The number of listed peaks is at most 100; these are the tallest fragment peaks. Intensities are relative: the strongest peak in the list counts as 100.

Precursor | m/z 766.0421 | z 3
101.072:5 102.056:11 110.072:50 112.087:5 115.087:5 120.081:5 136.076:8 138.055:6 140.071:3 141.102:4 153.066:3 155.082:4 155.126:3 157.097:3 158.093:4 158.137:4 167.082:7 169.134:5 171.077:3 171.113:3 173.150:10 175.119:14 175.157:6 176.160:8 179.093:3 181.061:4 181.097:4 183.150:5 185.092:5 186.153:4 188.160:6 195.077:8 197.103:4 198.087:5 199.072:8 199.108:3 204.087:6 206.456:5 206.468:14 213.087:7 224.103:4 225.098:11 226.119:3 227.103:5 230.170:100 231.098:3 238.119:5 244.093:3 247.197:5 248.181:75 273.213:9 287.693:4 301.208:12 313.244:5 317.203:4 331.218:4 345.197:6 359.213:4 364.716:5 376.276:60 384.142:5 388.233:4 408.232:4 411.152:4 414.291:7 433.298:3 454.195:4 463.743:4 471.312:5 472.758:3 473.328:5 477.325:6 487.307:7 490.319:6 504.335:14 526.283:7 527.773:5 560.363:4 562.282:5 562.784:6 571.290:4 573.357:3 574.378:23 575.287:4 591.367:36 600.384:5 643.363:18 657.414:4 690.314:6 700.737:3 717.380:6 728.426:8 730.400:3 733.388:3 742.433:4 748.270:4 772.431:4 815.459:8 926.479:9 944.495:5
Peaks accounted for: 101.07 (imm Q); 102.06 (imm E); 110.07 (imm H); 230.17 (tag ion); 273.21 (a1); 301.21 (b1); 364.72 (y4++); 376.28 (y1); 408.23 (y5++); 414.29 (b2); 471.31 (b3); 472.76 (y6++); 487.31 (y2-NH3); 504.34 (y2); 573.36 (y3-H2O); 591.37 (y3); 643.36 (b5); 728.43 (y4); 733.39 (p-H3PO4+++); 742.43 (b6); 815.46 (y5); 926.48 (b8-H3PO4); 944.50 (y6)
Call: [TMT6plex]-ALGGDVS[Phospho]DQSLESHSQK[TMT6plex]
Conf.: fairly confident, 95%
Lower-ranked matches: nothing close
PTMs: a TMT 6/10/11-plex tag on the N-terminus, phosphorylation on S7 and a TMT 6/10/11-plex tag on K17; Elemental formula: C87[13C]8H157N24[15N]2O37P; Mass error: -4.6 ppm; Explained intensity: 45%; Bonds covered: 11 of 16; Taxon: Homo sapiens; Measured neutral mass: 2295.104 Da; Stretches of unproven order: G4-D5, S7-L11

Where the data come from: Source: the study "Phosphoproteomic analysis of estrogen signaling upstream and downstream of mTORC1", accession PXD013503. Sampled organism(s): Homo sapiens. The sample: strain: MCF-7; material: cells; mixed conditions: estrogen; estrogen plus rapamycin. Acquisition instrument: Q Exactive.